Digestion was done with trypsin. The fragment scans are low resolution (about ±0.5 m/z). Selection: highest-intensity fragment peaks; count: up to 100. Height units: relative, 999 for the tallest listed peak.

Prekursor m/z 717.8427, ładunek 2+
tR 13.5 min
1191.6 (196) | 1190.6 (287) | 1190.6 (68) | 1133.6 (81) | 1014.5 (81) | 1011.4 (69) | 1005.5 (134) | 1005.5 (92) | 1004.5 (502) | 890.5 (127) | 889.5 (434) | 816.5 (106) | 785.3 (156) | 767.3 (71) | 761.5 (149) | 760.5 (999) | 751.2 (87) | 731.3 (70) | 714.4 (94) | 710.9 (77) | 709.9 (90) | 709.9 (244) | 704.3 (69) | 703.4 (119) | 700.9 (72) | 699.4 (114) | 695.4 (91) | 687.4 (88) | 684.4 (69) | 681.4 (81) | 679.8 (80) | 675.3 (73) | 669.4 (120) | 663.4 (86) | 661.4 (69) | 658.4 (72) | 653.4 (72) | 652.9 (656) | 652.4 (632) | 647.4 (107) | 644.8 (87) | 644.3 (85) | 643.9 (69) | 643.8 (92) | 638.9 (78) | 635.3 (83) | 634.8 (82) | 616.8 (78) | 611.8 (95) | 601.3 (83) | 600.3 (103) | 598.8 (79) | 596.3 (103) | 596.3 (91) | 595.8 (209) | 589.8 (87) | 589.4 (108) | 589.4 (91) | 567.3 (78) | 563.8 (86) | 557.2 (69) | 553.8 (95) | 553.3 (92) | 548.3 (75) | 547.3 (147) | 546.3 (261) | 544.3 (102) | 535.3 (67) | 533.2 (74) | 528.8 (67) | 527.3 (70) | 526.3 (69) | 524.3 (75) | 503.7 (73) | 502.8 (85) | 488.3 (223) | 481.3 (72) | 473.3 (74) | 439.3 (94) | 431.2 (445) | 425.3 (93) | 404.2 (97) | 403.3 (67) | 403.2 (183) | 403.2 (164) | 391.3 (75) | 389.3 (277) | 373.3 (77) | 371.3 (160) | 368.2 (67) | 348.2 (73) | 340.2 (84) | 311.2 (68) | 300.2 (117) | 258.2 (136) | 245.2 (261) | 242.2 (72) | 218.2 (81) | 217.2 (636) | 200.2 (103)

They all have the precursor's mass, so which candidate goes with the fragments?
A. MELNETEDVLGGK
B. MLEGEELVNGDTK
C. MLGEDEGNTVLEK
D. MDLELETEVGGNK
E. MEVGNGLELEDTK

C, sequence MLGEDEGNTVLEK. Matched fragment ions of the b and y series: 4 for A, 8 for B, 17 for C, 4 for D and 2 for E.

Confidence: secure
Interpreted peaks: 217.2: a2, 245.2: b2, 258.2: y2-H2O, 371.3: y3-H2O, 389.3: y3, 403.2: a4, 431.2: b4, 488.3: y4, 502.8: y9++, 546.3: b5, 567.3: y10++, 589.4: y5, 595.8: y11++, 652.4: y12++, 675.3: b6, 703.4: y6, 714.4: b7-H2O, 760.5: y7, 761.5: y7 isotope, 889.5: y8, 890.5: y8 isotope, 1004.5: y9, 1005.5: y9 isotope, 1133.6: y10, 1190.6: y11, 1191.6: y11 isotope